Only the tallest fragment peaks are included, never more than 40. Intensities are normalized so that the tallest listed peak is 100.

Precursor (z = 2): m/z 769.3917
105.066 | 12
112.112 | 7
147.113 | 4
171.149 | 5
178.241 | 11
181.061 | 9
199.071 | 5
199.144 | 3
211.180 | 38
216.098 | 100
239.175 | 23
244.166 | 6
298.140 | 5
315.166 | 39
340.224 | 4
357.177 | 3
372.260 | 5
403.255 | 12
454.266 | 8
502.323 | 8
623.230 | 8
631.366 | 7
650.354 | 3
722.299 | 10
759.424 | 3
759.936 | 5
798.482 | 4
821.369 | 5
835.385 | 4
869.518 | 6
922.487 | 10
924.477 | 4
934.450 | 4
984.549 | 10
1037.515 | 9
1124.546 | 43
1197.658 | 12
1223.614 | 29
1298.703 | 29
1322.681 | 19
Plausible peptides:
  SQVVSDYQEVLE(+14.02)K (prob. 90%)
Mods: methylation on E12
Precursor error: +1.1 ppm
Cleavages seen: 10 of 12
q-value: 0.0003
Neutral mass: 1536.769 Da
Order not fixed by the main ion series: S1-Q2, L11-E12
Marked peaks:
| m/z | ion |
|---|---|
| 147.113 | y1+ |
| 171.149 | internal VV-CO |
| 199.071 | b2-NH3+ |
| 199.144 | internal VV |
| 216.098 | b2+ |
| 298.140 | b3-NH3+ |
| 315.166 | b3+ |
| 357.177 | internal QEV |
| 403.255 | y3+ |
| 502.323 | y4+ |
| 631.366 | y5+ |
| 759.424 | y6+ |
| 922.487 | y7+ |
| 1037.515 | y8+ |
| 1124.546 | y9+ |
| 1223.614 | y10+ |
| 1322.681 | y11+ |

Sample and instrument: The sample originates from Prevotella intermedia ATCC 25611 = DSM 20706. Recorded for this sample: strain: ATCC 25611. The proteins underwent trypsin digestion. Fragmentation was carried out by HCD, with Orbitrap Fusion Lumos as the instrument.